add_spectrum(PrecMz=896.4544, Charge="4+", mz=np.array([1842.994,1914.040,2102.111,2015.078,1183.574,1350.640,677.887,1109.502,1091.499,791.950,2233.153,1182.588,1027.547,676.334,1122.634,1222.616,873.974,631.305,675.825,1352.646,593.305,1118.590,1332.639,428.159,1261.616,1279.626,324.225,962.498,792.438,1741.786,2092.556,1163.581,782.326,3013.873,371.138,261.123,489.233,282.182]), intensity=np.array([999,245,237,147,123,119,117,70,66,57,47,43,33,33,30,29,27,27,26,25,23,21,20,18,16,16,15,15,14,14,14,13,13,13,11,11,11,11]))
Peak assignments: 1027.547 is y8; 677.887 is y11++ +TII; 791.950 is y13++ +LD; 1842.994 is y15 +PY; 1914.040 is y16 +A; 2015.078 is y17 +T; 2102.111 is y18 +S; 2233.153 is y19 +M; 782.326 is b8; 1109.502 is b11 +VID; 1279.626 is b13 +IG; 1350.640 is b14 +A; 675.825 is b14++; 1122.634 is y9-H2O; 371.138 is b3-H2O; 428.159 is b4-H2O; 489.233 is b10-NH3++; 1091.499 is b11-H2O; 1261.616 is b13-H2O; 631.305 is b13-H2O++; 1332.639 is b14-H2O; 261.123 is internal PY
Best candidate: EMQGAGAHVIDIGAMSTAPYLDTIIPVEEEIRR
Chance of being right: 0.90
Formula: C155H252N42O51S2
Theoretical neutral mass: 3581.7858 Da
Share of listed intensity explained: 84%
Bonds covered: 11 of 32
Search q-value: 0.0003
Observed mass: 3581.788 Da
Order taken from the database: E1-H8, V9-D11, I12-G13, P19-Y20, L21-D22, T23-I25, P26-R33

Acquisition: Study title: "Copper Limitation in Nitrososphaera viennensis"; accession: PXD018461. This one is from Nitrososphaera viennensis EN76. Experimental condition: strain: EN76; material: cells; treatment: copper limitation (TETA chelator); time: 13 days; extract: TRIzol protein extract. Protease: trypsin. Instrument | Q Exactive Plus. The peak lists were processed by MaxQuant, which moves fragments of known charge to their 1+ m/z.